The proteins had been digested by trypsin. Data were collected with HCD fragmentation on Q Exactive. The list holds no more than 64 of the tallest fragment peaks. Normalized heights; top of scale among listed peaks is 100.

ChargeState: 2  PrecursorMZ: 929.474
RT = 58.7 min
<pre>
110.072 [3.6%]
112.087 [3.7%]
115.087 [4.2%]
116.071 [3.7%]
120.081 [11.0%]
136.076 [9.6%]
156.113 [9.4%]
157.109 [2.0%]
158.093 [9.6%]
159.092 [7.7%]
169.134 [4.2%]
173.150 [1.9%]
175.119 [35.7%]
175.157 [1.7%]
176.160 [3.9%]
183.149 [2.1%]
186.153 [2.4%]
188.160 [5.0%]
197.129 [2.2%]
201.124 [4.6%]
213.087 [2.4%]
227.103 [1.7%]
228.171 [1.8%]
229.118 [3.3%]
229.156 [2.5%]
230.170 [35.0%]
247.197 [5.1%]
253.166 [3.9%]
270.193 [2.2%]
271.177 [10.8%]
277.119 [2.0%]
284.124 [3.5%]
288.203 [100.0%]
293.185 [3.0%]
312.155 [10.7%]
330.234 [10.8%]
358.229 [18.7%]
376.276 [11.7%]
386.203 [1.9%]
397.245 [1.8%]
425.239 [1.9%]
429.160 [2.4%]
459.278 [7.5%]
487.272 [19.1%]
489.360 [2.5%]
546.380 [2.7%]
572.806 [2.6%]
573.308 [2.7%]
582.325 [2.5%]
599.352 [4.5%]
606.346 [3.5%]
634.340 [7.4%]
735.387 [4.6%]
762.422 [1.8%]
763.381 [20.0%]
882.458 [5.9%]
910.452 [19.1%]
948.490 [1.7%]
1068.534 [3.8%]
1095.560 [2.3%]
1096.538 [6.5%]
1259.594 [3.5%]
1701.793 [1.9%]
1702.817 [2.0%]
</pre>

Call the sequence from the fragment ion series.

Taking the precursor at m/z 929.474 with its charge of 2+, we get a neutral mass of 1856.933 Da.

For the y series, read from the C-terminus and start from water plus a proton (19.018):
y1 175.119: +156.101 = R
y2 288.203: +113.084 = L/I
y? 599.352: +311.149 = a gap (residues unknown)
y? 762.422: +163.070 = Y
y? 948.490: +186.068 = W
y? 1095.560: +147.070 = F
From the end of the y ladder to the whole peptide (MH+): 762.38 = a gap (residues unknown)

b series, read from the N-terminus, starting from a proton (1.007):
b1 358.229: +357.222 = Q with the terminal +229.16
b2 487.272: +129.043 = E
b3 634.340: +147.068 = F
b4 763.381: +129.041 = E
b5 910.452: +147.071 = F
b6 1096.538: +186.086 = W
b7 1259.594: +163.056 = Y

Combined: [+229.1629]-QEFEFWY[gap 311.149]LR. These steps give only the mass of each gap. L stands for leucine or isoleucine, which have the same mass.

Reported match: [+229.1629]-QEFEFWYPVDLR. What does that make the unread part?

Gap 311.149 -> PVD (311.148)
Total: 1856.930 Da calculated, 1856.933 Da from the precursor.

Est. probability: 0.99
Assignments: y2 288.203, y1 175.119, whole tag 230.170, b4 763.381, b5 910.452, b2 487.272, b1 358.229, immonium F 120.081, y2-NH3 271.177, a1 330.234, int PVD 312.155, y1-NH3 158.093, immonium Y 136.076, immonium W 159.092, a2 459.278, b3 634.340, b6 1096.538, a5 882.458, a4 735.387, int DL-CO 201.124, y5 599.352, int PV-CO 169.134, a6 1068.534, immonium R-NH3 112.087, b7 1259.594, a3 606.346, int DL 229.118, y5-NH3 582.325, y8 1095.560, int PV 197.129, y2-H2O 270.193, y1-H2O 157.109, int EF 277.119, int PVDL 425.239, y3-NH3 386.203, y6 762.422, y7 948.490